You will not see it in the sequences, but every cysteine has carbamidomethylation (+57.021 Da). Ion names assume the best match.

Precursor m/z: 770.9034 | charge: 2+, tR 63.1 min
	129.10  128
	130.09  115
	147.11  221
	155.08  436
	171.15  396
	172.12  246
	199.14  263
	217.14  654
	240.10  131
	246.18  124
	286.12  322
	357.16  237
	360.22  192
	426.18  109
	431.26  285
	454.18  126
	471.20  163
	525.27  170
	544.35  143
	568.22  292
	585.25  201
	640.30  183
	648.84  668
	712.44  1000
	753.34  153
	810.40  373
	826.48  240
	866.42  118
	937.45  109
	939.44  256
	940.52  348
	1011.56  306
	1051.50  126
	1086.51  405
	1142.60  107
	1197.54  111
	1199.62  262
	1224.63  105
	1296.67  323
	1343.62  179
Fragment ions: [(147.11, "y1+"), (246.18, "y2+"), (360.22, "y3+"), (431.26, "y4+"), (544.35, "y5+"), (712.44, "y7+"), (826.48, "y8+"), (940.52, "y9+"), (1011.56, "y10+"), (1142.60, "y11+"), (1199.62, "y12+"), (1296.67, "y13+"), (648.84, "y13++"), (129.10, "y1-H2O+"), (130.09, "y1-NH3+"), (217.14, "a2+"), (155.08, "int(PG)"), (286.12, "int(PGM)"), (357.16, "int(PGMA)"), (471.20, "int(PGMAN)"), (585.25, "int(PGMANN)")]
Peptide call: MIPGMANNPALANVK
Estimated probability: 99%
Modified residues: none | Monoisotopic mass: 1539.7902 Da | Matched intensity: 63% | Backbone bonds with an ion: 12 of 14 | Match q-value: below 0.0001 | Protein: Signal recognition particle protein (ffh, Q54431) | Organism: Streptococcus mutans | Measured neutral mass: 1539.792 Da | Residues whose order the peaks leave open: M1-I2, P9-A10

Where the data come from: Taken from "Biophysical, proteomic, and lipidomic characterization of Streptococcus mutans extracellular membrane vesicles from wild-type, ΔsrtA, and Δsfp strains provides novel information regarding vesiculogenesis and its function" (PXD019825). The sample analysed here came from Streptococcus mutans serotype C. Sample details: material: cytoplasmic membrane; medium: Terleckyj defined medium; genotype: srtA deletion. Enzymatic digestion was performed using trypsin. Spectra from Q Exactive HF.